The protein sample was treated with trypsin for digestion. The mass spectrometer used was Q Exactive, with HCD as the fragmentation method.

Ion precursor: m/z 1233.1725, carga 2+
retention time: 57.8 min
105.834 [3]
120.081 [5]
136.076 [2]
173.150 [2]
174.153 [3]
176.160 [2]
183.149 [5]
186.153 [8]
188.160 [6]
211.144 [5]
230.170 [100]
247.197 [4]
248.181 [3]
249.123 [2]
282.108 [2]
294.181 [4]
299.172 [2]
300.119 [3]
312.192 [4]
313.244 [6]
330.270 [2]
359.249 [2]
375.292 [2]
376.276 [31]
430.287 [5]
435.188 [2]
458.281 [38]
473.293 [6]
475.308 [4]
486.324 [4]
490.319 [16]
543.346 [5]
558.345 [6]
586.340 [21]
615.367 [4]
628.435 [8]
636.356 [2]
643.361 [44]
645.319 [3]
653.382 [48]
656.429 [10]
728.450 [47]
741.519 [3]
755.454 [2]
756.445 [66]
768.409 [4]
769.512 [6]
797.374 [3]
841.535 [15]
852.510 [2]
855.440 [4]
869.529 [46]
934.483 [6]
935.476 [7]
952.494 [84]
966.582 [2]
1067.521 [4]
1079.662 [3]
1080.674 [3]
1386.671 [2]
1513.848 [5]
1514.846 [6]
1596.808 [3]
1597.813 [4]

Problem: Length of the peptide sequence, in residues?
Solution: It contains 17 residues.

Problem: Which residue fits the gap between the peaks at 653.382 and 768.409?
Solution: The gap comes to 115.027. The residue that fits is aspartate (D), residue mass 115.027.

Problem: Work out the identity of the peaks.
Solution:
m/z 120.081: Imm-F
m/z 136.076: Imm-Y
m/z 183.149: internal LP-CO
m/z 211.144: internal LP
m/z 230.170: whole tag
m/z 249.123: internal TF
m/z 282.108: internal DPS-H2O
m/z 294.181: internal PLT-H2O
m/z 299.172: internal QGL
m/z 300.119: internal DPS
m/z 312.192: internal PLT
m/z 359.249: y1-NH3
m/z 376.276: y1
m/z 430.287: a1
m/z 435.188: internal TFAD
m/z 458.281: b1
m/z 473.293: y2-NH3
m/z 490.319: y2
m/z 558.345: a2
m/z 586.340: b2
m/z 615.367: a3
m/z 636.356: y3-NH3
m/z 643.361: b3
m/z 653.382: y3
m/z 728.450: a4
m/z 756.445: b4
m/z 768.409: y4
m/z 841.535: a5
m/z 852.510: b5-NH3
m/z 855.440: y5
m/z 869.529: b5
m/z 934.483: y6-H2O
m/z 935.476: y6-NH3
m/z 952.494: y6
m/z 966.582: b6
m/z 1067.521: y7
m/z 1079.662: b7
m/z 1080.674: b7 iso1
m/z 1386.671: y10
m/z 1513.848: b11
m/z 1514.846: b11 iso1
m/z 1596.808: y12
m/z 1597.813: y12 iso1

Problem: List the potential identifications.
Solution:
1. [+229.1629]-K[+100.0160]QGLLPLTFADPSDYNK[+229.1629] - 90%

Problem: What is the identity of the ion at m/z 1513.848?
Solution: The annotation at m/z 1513.848 is b11, which stands for the first 11 residues (KQGLLPLTFAD), charge 1+.

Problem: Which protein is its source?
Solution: Aconitate hydratase, mitochondrial (Aco2, Q99KI0), residues 701 to 717.